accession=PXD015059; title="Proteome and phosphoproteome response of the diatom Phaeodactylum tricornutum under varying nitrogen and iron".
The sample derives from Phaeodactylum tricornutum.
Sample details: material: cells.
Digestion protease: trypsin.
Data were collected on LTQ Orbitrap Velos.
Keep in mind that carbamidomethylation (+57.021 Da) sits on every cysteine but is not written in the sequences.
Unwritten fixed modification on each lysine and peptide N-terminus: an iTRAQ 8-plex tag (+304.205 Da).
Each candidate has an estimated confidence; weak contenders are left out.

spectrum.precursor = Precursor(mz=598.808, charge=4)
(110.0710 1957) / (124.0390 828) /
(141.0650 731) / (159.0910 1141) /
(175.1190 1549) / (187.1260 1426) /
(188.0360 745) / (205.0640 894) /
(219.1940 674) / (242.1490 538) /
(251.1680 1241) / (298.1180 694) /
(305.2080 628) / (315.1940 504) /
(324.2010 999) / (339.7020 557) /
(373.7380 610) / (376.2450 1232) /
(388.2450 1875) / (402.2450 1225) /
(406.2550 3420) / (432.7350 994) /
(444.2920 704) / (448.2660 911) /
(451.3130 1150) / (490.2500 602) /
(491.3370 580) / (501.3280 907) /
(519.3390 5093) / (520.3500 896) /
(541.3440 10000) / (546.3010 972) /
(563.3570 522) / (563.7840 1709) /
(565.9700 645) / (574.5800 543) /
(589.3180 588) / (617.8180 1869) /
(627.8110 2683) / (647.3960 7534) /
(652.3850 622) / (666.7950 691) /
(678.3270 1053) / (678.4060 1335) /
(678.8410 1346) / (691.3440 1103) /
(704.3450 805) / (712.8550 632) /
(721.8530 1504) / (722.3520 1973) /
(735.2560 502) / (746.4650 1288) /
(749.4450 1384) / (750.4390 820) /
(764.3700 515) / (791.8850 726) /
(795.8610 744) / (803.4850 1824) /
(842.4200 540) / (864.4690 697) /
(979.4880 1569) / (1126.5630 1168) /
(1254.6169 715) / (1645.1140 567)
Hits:
  TIQVGM(ox)STGAFDDAHPGIVR	very high
PTMs: oxidation on M6
Bond coverage: 16 of 19
Species: Phaeodactylum tricornutum
Observed mass: 2391.203 Da
Explained peaks:
(110.0710 1957) (imm(H)) / (124.0390 828) (?) /
(141.0650 731) (?) / (159.0910 1141) (?) /
(175.1190 1549) (y1) / (187.1260 1426) (?) /
(188.0360 745) (?) / (205.0640 894) (int. GM(ox)) /
(219.1940 674) (?) / (242.1490 538) (int. IQ) /
(251.1680 1241) (?) / (298.1180 694) (?) /
(305.2080 628) (?) / (315.1940 504) (?) /
(324.2010 999) (?) / (339.7020 557) (y6^2) /
(373.7380 610) (?) / (376.2450 1232) (?) /
(388.2450 1875) (?) / (402.2450 1225) (?) /
(406.2550 3420) (b1) / (432.7350 994) (y8^2) /
(444.2920 704) (y4) / (448.2660 911) (?) /
(451.3130 1150) (?) / (490.2500 602) (y9^2) /
(491.3370 580) (?) / (501.3280 907) (b2-H2O) /
(519.3390 5093) (b2) / (520.3500 896) (?) /
(541.3440 10000) (y5) / (546.3010 972) (?) /
(563.3570 522) (?) / (563.7840 1709) (y10^2) /
(565.9700 645) (?) / (574.5800 543) (?) /
(589.3180 588) (?) / (617.8180 1869) (?) /
(627.8110 2683) (y12^2) / (647.3960 7534) (b3) /
(652.3850 622) (?) / (666.7950 691) (?) /
(678.3270 1053) (y13^2) / (678.4060 1335) (y6) /
(678.8410 1346) (?) / (691.3440 1103) (?) /
(704.3450 805) (?) / (712.8550 632) (y14-H2O^2) /
(721.8530 1504) (y14^2) / (722.3520 1973) (y14^2 iso1) /
(735.2560 502) (?) / (746.4650 1288) (b4) /
(749.4450 1384) (y7) / (750.4390 820) (?) /
(764.3700 515) (?) / (791.8850 726) (?) /
(795.8610 744) (?) / (803.4850 1824) (b5) /
(842.4200 540) (?) / (864.4690 697) (y8) /
(979.4880 1569) (y9) / (1126.5630 1168) (y10) /
(1254.6169 715) (y12) / (1645.1140 567) (?)